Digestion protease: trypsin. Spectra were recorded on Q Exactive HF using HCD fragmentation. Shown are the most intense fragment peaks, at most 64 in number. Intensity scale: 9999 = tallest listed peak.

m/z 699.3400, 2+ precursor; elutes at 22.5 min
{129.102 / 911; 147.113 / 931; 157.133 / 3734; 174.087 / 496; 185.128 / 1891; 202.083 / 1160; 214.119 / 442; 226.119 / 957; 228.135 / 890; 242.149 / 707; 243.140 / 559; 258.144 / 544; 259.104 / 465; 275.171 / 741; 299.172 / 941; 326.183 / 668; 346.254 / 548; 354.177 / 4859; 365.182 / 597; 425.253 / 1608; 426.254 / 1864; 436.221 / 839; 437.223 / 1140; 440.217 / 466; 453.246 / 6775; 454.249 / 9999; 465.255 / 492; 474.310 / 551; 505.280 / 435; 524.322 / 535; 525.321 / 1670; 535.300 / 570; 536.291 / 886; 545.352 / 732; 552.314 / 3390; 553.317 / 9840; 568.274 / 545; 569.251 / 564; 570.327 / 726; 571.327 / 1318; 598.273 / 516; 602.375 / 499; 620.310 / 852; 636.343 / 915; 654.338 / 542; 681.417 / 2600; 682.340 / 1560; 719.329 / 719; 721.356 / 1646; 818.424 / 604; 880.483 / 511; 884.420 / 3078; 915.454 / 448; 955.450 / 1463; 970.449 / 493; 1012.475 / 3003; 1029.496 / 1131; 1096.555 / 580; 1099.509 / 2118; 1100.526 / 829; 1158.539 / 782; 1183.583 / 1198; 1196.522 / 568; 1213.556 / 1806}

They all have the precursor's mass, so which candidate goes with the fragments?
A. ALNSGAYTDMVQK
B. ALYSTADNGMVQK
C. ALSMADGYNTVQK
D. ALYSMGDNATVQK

Choice A, ALNSGAYTDMVQK. Count the b and y ions that match: 12 for A, 5 for B, 4 for C and 4 for D.

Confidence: 99%
Fragment matches:
a2: 157.133
y7: 884.420
y9: 1012.475
y10: 1099.509
b2: 185.128
y11: 1213.556
y6: 721.356
y8: 955.450
b3: 299.172
y1: 147.113
y1-H2O: 129.102
y5: 620.310
y2: 275.171
y11-NH3: 1196.522
y2-NH3: 258.144
y11-H2O 2+: 598.273
internal-NSG: 259.104
y4: 505.280